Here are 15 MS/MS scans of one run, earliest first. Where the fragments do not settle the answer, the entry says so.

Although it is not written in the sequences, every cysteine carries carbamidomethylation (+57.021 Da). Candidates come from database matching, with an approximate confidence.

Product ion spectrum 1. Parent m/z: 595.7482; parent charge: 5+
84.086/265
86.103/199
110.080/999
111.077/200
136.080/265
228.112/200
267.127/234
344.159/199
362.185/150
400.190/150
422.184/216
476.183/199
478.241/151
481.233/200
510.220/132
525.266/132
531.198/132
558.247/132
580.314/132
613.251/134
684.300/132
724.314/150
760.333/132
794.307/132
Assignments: nothing assigned
Sequences that fit: none found

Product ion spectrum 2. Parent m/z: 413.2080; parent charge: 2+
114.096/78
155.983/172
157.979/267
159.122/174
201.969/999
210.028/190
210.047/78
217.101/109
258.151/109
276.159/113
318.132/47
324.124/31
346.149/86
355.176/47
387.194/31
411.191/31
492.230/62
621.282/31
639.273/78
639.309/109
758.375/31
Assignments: y(2) +EK = 276.159, y(4) +SE = 492.230, y(5) +F = 639.309, y(3)-H2O = 387.194, y(5)-H2O = 621.282
Sequences that fit: {"SVFSEEK": 0.80}

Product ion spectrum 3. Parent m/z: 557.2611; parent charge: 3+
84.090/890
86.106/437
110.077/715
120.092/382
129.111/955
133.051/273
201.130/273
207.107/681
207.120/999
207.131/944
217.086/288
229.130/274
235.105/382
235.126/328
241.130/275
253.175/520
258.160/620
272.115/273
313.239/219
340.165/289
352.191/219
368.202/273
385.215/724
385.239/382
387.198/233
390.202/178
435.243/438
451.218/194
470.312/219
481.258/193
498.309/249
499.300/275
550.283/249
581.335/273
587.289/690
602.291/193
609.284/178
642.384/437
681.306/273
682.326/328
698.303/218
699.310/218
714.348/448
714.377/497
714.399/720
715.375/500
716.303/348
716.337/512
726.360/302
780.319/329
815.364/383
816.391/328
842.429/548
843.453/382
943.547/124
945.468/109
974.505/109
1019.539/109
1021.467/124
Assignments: y(3) +CKK = 435.243, y(5) +MD = 681.306, b(3) +LRD = 385.215, b(4) +L = 498.309, b(6) +TD = 714.377, b(8) +AG = 842.429, b(5)-H2O = 581.335
Sequences that fit: {"LRDLTDAGM[Oxidation]MDCKK": 0.85, "LRDLTDAGMM[Oxidation]DCKK": 0.05}

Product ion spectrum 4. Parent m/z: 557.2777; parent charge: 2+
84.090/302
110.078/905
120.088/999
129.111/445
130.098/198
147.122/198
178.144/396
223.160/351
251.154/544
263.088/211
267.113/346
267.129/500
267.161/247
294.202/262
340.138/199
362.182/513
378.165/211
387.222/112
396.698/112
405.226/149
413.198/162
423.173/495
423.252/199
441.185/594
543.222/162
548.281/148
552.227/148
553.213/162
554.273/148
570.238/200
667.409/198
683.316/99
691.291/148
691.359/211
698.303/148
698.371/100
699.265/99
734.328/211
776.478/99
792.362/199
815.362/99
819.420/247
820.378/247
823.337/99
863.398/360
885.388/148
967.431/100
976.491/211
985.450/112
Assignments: nothing assigned
Sequences that fit: not identified

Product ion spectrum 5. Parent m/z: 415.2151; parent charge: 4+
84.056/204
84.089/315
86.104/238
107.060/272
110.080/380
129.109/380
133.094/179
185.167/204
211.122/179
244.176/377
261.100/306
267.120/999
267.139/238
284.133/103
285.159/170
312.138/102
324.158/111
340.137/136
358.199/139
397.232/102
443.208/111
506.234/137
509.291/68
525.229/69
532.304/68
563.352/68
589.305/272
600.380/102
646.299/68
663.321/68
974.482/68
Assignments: nothing assigned
Sequences that fit: unknown

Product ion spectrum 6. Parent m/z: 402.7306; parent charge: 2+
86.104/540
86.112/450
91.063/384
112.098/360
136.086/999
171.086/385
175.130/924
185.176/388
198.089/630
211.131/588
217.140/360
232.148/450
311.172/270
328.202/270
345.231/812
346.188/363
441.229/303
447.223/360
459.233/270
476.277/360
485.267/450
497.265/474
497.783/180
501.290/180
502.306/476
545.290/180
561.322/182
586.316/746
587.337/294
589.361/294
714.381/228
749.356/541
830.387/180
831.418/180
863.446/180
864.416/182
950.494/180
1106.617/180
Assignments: nothing assigned
Sequences that fit: none found

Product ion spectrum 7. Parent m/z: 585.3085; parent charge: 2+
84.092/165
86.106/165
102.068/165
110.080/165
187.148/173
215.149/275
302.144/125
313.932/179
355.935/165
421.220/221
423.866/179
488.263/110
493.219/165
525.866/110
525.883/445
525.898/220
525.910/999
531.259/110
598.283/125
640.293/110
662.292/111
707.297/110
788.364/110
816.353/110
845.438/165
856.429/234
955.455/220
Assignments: nothing assigned
Sequences that fit: no reliable match

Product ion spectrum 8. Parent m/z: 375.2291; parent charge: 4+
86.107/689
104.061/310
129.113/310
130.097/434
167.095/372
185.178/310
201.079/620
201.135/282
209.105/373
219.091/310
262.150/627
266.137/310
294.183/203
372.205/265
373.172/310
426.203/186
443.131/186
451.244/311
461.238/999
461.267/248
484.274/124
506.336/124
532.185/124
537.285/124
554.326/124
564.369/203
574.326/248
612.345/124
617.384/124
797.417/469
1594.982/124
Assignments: nothing assigned
Sequences that fit: unidentified

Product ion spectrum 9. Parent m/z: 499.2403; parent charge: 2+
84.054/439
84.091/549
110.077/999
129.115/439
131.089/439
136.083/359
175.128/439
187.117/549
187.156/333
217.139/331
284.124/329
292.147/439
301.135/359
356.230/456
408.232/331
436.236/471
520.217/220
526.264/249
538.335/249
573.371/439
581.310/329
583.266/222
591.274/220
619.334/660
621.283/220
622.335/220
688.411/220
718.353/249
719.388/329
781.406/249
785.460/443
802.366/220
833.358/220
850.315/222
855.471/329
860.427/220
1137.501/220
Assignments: nothing assigned
Sequences that fit: none found

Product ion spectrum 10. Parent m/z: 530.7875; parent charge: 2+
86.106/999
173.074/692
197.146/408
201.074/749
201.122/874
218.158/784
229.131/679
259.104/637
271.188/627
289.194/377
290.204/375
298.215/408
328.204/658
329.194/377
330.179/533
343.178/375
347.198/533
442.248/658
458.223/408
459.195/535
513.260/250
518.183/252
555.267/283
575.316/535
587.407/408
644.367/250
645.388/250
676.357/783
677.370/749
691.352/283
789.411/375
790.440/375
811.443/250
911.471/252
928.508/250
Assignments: nothing assigned
Sequences that fit: unknown

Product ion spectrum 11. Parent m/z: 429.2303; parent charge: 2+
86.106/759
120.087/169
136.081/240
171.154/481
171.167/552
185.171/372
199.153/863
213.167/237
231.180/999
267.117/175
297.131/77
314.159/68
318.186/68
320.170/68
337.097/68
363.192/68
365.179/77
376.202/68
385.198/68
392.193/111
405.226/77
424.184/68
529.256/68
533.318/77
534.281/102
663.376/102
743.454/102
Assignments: nothing assigned
Sequences that fit: none found

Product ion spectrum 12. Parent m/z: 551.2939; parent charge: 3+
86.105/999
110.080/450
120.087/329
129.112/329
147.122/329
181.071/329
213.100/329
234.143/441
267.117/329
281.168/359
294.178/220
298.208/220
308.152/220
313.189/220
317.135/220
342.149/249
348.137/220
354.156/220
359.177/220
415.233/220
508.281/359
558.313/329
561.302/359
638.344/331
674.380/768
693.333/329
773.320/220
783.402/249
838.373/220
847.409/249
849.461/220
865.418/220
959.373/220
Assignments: nothing assigned
Sequences that fit: not identified

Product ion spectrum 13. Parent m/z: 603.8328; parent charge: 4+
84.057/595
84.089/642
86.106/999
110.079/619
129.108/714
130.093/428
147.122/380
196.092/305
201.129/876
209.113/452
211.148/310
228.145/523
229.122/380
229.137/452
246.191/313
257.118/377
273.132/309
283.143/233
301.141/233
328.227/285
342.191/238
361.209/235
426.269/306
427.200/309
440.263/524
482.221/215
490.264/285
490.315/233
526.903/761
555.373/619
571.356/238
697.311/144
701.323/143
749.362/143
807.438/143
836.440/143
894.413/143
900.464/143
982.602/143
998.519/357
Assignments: nothing assigned
Sequences that fit: not identified

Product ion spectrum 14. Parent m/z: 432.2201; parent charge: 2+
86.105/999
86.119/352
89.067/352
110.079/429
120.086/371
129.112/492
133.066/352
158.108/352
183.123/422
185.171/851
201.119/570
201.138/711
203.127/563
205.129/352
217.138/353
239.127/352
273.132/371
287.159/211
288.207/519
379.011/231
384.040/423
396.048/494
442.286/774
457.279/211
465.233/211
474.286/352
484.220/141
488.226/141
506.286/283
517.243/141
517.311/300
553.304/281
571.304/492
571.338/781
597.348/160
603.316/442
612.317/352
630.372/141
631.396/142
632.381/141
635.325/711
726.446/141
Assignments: nothing assigned
Sequences that fit: not identified

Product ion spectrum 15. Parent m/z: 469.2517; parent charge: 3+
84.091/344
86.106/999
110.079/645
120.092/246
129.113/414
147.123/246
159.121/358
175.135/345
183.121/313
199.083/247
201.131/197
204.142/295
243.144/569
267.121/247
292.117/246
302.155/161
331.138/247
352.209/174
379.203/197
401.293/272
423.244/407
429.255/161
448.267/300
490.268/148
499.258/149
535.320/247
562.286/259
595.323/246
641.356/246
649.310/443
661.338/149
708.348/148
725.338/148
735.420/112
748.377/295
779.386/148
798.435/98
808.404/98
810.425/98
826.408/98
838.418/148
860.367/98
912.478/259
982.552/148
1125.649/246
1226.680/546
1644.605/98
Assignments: nothing assigned
Sequences that fit: unknown

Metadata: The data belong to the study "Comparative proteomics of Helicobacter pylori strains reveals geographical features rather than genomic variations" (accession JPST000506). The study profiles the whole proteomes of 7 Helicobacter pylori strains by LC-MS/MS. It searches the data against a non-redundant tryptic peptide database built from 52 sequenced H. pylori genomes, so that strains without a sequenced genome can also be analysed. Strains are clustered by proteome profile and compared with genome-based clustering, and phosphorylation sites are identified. Experimental condition: organism: Helicobacter pylori. Digestion was done with trypsin.